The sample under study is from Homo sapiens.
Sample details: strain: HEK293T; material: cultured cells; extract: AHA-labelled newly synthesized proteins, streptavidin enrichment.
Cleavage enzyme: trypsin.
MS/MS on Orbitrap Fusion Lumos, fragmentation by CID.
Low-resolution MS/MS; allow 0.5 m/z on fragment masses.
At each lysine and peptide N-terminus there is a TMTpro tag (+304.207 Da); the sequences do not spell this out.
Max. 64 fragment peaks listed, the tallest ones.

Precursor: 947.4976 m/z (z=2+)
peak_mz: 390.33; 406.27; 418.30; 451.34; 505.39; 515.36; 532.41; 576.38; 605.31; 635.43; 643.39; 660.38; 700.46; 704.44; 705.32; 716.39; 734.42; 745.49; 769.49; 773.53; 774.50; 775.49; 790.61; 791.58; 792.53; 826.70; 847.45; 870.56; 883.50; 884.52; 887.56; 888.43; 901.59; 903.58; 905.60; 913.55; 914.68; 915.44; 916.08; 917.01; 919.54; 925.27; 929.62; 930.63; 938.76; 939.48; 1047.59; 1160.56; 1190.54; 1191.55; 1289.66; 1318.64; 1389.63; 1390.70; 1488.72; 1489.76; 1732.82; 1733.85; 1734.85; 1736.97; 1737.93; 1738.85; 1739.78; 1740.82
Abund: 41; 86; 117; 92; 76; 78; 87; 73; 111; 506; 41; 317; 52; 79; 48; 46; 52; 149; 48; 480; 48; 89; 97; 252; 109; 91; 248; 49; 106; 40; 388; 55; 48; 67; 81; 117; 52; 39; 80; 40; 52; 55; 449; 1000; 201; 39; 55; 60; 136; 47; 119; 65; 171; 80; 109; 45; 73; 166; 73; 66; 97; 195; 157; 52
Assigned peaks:
y3 +SQR	390.33
y5 +TN	605.31
y6 +E	734.42
y7 +L	847.45
y10 +SQQ	1190.54
y11 +Q	1318.64
y12 +A	1389.63
y13 +V	1488.72
b1 +T	406.27
b2 +V	505.39
b3 +A	576.38
b4 +Q	704.44
b5 +S	791.58
b6 +Q	919.54
b7 +Q	1047.59
b8 +L	1160.56
b9 +E	1289.66
b10 +T	1390.70
y6-H2O	716.39
b5-H2O	773.53
b6-H2O	901.59
prec-H2O^2+	938.76
b4 isotope	705.32
b5 isotope	792.53
y10 isotope	1191.55
y13 isotope	1489.76
Match: TVAQSQQLETNSQR
Chance of being right: 99%
Alternative assignments: none
Formula: C71[13C]7H133N23[15N]2O29; Explained intensity: 35%; Backbone bonds with an ion: 11 of 13; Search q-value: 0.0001; Protein: Replication factor C subunit 3 (RFC3, P40938); Residues: 114-127; Stretches of unproven order: S12-R14